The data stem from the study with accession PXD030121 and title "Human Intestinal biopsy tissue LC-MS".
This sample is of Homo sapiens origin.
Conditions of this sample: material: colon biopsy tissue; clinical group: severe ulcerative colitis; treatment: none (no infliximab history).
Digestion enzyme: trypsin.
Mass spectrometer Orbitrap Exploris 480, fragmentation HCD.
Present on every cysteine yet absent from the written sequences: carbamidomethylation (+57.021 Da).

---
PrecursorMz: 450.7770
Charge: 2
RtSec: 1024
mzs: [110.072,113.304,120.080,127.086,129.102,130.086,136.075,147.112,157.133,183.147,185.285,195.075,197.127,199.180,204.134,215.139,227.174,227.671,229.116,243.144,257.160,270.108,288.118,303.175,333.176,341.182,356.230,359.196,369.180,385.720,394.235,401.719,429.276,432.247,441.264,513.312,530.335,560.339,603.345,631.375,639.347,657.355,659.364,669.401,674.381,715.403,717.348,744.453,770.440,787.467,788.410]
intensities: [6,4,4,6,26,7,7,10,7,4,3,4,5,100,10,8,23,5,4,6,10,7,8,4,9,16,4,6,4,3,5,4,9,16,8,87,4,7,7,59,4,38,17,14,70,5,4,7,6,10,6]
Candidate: LIAK[+43.0058]VEGK, probability 90%
Share of listed intensity explained: 50%
Cleavages seen: 7 of 7
Protein: Eukaryotic translation initiation factor 5 (EIF5, P55010)
Location: 21-28
Species: Homo sapiens
Fragment matches:
y1	147.112
y2	204.134
y3	333.176
y4	432.247
y5	603.345
y6	674.381
y7	787.467
y7^2	394.235
b2	227.174
y1-H2O	129.102
y1-NH3	130.086
y6-NH3	657.355
y7-NH3	770.440
y7-NH3^2	385.720
a2	199.180
internal VE	229.116
internal AK[+43.0058]	243.144
internal IAK[+43.0058]	356.230